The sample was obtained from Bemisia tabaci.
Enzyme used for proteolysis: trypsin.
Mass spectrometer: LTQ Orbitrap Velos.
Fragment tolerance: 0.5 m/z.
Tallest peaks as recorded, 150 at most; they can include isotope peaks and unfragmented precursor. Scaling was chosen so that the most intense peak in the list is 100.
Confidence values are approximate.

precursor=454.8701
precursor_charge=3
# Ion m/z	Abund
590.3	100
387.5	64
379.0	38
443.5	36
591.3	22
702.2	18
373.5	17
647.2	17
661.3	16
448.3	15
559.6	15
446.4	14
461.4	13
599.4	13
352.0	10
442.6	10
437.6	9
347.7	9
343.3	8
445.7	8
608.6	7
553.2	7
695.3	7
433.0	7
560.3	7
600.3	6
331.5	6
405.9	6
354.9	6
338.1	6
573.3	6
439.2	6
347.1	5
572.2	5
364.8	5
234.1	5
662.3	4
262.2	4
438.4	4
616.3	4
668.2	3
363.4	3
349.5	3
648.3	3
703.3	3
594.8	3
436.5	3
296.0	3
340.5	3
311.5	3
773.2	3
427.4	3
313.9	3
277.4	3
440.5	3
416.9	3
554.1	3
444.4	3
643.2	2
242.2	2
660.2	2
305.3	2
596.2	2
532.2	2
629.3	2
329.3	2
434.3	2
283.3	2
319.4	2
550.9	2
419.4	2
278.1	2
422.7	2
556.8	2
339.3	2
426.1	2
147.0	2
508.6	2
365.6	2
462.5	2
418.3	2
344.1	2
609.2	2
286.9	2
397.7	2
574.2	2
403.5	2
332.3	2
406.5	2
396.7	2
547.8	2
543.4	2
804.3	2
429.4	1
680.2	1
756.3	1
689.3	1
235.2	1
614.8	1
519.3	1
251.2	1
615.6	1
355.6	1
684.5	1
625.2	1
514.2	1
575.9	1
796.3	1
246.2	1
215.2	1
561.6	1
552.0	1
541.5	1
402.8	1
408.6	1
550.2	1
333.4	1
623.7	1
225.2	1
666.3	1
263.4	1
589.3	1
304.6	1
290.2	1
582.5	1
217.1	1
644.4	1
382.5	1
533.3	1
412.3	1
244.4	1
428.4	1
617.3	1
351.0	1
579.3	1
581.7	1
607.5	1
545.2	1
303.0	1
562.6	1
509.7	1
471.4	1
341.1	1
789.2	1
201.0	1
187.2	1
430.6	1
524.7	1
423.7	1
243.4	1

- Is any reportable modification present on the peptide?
  Yes, the peptide bears methylthio (MMTS) blocking on C6.

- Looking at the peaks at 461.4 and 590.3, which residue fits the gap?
  The step is 128.9; glutamate (E) has residue mass 129.0 and matches it.

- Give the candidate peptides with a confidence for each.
  IHMGNC(mmts)AENTVK [firm, 99%]

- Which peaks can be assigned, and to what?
  461.4: y4, 590.3: y5, 661.3: y6, 439.2: b4, 553.2: b5, 702.2: b6, 352.0: b6^2, 773.2: b7, 387.5: b7^2, 559.6: b10^2, 442.6: b8-H2O^2, 462.5: y4 M+1, 554.1: b5 M+1, 591.3: y5 M+1, 662.3: y6 M+1, 703.3: b6 M+1